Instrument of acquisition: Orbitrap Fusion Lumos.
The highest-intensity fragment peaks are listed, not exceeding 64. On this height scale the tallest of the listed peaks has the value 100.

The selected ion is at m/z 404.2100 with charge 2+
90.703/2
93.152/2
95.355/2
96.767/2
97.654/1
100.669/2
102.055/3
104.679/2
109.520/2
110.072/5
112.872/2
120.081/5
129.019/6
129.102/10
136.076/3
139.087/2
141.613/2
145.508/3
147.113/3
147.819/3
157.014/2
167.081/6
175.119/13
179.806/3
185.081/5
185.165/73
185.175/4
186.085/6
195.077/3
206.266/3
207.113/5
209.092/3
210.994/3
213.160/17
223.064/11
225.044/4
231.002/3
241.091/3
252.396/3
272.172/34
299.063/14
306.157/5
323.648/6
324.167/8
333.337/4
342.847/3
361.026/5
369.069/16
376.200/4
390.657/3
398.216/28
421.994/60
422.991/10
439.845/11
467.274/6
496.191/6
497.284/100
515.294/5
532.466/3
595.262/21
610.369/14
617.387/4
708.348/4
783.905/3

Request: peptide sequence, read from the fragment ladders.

The precursor sits at m/z 404.2100 with charge 2+, so the neutral mass is 806.405 Da.

Series: y; read from: C-terminus; start: water plus a proton (19.018):
y1 175.119: +156.101 = R
y2 272.172: +97.053 = P
y ion 496.191: +224.019 = a gap of unknown composition
y ion 595.262: +99.071 = V
y ion 708.348: +113.086 = L/I
From: last y ion; to: whole peptide (MH+); difference: 99.06 = V

So far the sequence reads VLV[gap 224.019]PR, with masses in place of the unread parts. Each L may be isoleucine.

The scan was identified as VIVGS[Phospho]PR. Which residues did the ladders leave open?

224.019 = GS[Phospho] (calculated 224.020)
Calculated mass 806.405 Da; observed 806.405 Da.

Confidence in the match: confident
Peak annotations: 175.119 y1 | 272.172 y2 | 496.191 y4 | 595.262 y5 | 708.348 y6 | 213.160 b2 | 398.216 y4-H3PO4 | 497.284 y5-H3PO4 | 610.369 y6-H3PO4 | 185.165 a2